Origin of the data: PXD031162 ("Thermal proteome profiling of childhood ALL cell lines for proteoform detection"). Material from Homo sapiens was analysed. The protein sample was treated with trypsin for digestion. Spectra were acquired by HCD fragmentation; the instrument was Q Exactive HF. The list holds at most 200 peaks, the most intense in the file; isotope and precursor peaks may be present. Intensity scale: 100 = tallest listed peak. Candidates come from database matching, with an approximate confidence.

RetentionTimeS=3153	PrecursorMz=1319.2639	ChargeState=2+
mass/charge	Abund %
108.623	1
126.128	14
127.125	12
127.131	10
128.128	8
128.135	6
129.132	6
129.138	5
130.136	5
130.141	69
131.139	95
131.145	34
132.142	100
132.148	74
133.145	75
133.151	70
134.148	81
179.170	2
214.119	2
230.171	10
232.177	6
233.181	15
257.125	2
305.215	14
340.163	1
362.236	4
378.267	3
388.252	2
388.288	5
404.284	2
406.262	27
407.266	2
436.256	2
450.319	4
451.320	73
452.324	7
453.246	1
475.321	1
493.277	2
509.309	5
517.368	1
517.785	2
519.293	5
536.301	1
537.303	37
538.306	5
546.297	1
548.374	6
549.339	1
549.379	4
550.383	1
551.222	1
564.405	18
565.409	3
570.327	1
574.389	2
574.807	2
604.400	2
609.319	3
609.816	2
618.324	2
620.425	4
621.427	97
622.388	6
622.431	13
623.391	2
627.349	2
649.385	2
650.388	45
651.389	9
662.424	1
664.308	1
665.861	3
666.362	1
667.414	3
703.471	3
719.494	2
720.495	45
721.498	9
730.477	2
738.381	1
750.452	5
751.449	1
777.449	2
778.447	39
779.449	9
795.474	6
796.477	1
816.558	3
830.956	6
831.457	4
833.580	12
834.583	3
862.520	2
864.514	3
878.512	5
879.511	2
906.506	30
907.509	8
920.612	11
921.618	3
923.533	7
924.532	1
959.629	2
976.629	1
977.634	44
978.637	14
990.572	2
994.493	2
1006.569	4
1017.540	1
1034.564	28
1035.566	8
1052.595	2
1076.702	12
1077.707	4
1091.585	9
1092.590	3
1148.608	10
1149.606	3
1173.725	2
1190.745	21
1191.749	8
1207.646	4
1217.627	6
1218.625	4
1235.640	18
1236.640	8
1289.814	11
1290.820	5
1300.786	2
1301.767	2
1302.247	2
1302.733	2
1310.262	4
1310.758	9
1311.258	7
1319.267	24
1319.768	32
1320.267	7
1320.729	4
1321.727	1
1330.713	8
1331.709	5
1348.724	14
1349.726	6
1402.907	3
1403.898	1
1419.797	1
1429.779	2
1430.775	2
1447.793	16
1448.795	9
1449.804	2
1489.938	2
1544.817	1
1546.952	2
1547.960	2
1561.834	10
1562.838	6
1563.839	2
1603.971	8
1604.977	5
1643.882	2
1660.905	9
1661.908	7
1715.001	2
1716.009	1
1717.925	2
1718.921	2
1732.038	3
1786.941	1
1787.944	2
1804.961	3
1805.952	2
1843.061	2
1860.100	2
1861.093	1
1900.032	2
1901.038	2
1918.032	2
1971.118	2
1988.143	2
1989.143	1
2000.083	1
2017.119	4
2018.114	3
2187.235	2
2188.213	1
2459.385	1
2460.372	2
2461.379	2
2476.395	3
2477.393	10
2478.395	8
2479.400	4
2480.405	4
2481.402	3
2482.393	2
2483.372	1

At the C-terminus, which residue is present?
K, that is, lysine.

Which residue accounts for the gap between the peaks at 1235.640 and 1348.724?
Observed difference: 113.084. Matching residue: leucine or isoleucine (L/I). Residue mass: 113.084.

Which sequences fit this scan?
[TMTpro]-TMIQQQGGSIVNVGSIVGLK[TMTpro]
Match confidence: 99%

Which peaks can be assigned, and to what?
126.13 is tag reporter; 127.13 is tag reporter; 127.13 is tag reporter; 128.13 is tag reporter; 128.14 is tag reporter; 129.13 is tag reporter; 129.14 is tag reporter; 130.14 is tag reporter; 130.14 is tag reporter; 131.14 is tag reporter; 131.15 is tag reporter; 132.14 is tag reporter; 132.15 is tag reporter; 133.15 is tag reporter; 133.15 is tag reporter; 134.15 is tag reporter; 214.12 is int. VN; 257.13 is int. QQ; 305.22 is tag ion; 378.27 is a1; 406.26 is b1; 407.27 is b1 isotope; 451.32 is y1; 452.32 is y1 isotope; 509.31 is a2; 519.29 is b2-H2O; 537.30 is b2; 538.31 is b2 isotope; 564.41 is y2; 565.41 is y2 isotope; 604.40 is y3-NH3; 621.43 is y3; 622.39 is a3; 622.43 is y3 isotope; 623.39 is a3 isotope; 650.39 is b3; 651.39 is b3 isotope; 703.47 is y4-NH3; 720.50 is y4; 721.50 is y4 isotope; 750.45 is a4; 751.45 is a4 isotope; 778.45 is b4; 779.45 is b4 isotope; 816.56 is y5-NH3; 833.58 is y5; 834.58 is y5 isotope; 878.51 is a5; 879.51 is a5 isotope; 906.51 is b5; 907.51 is b5 isotope; 920.61 is y6; 921.62 is y6 isotope; 959.63 is y7-H2O; 977.63 is y7; 978.64 is y7 isotope; 1006.57 is a6; 1017.54 is b6-NH3; 1034.56 is b6; 1035.57 is b6 isotope; 1076.70 is y8; 1077.71 is y8 isotope; 1091.59 is b7; 1092.59 is b7 isotope; 1148.61 is b8; 1149.61 is b8 isotope; 1173.73 is y9-NH3; 1190.75 is y9; 1191.75 is y9 isotope; 1207.65 is a9; 1217.63 is b9-H2O; 1218.63 is b9-H2O isotope; 1235.64 is b9; 1236.64 is b9 isotope; 1289.81 is y10; 1290.82 is y10 isotope; 1310.26 is precursor-H2O(2+); 1310.76 is precursor-NH3(2+); 1311.26 is precursor-NH3(2+) isotope; 1319.27 is precursor(2+); 1319.77 is precursor(2+) isotope; 1320.27 is precursor(2+) 2nd isotope; 1320.73 is a10; 1321.73 is a10 isotope; 1330.71 is b10-H2O; 1331.71 is b10-H2O isotope; 1348.72 is b10; 1349.73 is b10 isotope; 1402.91 is y11; 1419.80 is a11; 1429.78 is b11-H2O; 1430.78 is b11-NH3; 1447.79 is b11; 1448.80 is b11 isotope; 1449.80 is b11 2nd isotope; 1489.94 is y12; 1544.82 is b12-NH3; 1546.95 is y13; 1547.96 is y13 isotope; 1561.83 is b12; 1562.84 is b12 isotope; 1563.84 is b12 2nd isotope; 1603.97 is y14; 1604.98 is y14 isotope; 1643.88 is b13-NH3; 1660.91 is b13; 1661.91 is b13 isotope; 1715.00 is y15-NH3; 1716.01 is y15-NH3 isotope; 1717.93 is b14; 1718.92 is b14 isotope; 1732.04 is y15; 1786.94 is b15-H2O; 1787.94 is b15-NH3; 1804.96 is b15; 1805.95 is b15 isotope; 1843.06 is y16-NH3; 1860.10 is y16; 1861.09 is y16 isotope; 1900.03 is b16-H2O; 1901.04 is b16-H2O isotope; 1918.03 is b16; 1971.12 is y17-NH3; 1988.14 is y17; 1989.14 is y17 isotope; 2000.08 is b17-NH3; 2017.12 is b17; 2018.11 is b17 isotope; 2187.24 is b19

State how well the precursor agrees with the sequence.
m/z (calc) = 1319.2663; error = -1.8 ppm.

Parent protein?
3-oxoacyl-[acyl-carrier-protein] reductase (CBR4, Q8N4T8), residues 121 to 140.

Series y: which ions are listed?
y1, y2, y3, y4, y5, y6, y7, y8, y9, y10, y11, y12, y13, y14, y15, y16 and y17.

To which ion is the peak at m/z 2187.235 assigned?
m/z 2187.235 is b19: the first 19 residues (TMIQQQGGSIVNVGSIVGL), charge 1+.